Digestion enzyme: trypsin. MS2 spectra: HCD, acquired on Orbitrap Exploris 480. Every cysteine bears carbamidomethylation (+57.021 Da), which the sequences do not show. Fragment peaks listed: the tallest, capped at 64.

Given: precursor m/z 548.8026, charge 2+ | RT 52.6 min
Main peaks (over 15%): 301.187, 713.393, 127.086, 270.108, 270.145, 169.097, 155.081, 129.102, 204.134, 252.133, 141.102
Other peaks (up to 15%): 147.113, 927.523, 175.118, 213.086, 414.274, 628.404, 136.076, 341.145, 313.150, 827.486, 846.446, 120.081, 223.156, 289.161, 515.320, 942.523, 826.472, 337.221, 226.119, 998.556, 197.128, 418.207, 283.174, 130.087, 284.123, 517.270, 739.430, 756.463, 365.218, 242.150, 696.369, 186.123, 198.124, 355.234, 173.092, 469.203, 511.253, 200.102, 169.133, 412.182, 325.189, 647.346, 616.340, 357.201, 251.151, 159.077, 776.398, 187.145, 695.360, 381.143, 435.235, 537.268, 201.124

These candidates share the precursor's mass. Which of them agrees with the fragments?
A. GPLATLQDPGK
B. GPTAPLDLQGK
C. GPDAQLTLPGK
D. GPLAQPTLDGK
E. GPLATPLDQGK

C (GPDAQLTLPGK). The counts of b and y ions that match are 5 for A, 4 for B, 12 for C, 4 for D and 4 for E.

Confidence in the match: 99%
Fragment assignments: {"a(2)": 127.09, "y(1)-H2O": 129.10, "y(1)-NH3": 130.09, "y(1)": 147.11, "b(2)": 155.08, "y(2)-H2O": 186.12, "int(AQ)": 200.10, "y(2)": 204.13, "int(PD)": 213.09, "int(QL)": 242.15, "b(3)": 270.11, "y(3)-H2O": 283.17, "int(PDA)": 284.12, "y(3)": 301.19, "a(4)": 313.15, "b(4)": 341.15, "int(PDAQ)": 412.18, "y(4)": 414.27, "b(5)": 469.20, "y(5)": 515.32, "y(6)": 628.40, "y(7)-NH3": 739.43, "y(7)": 756.46, "y(9)": 942.52}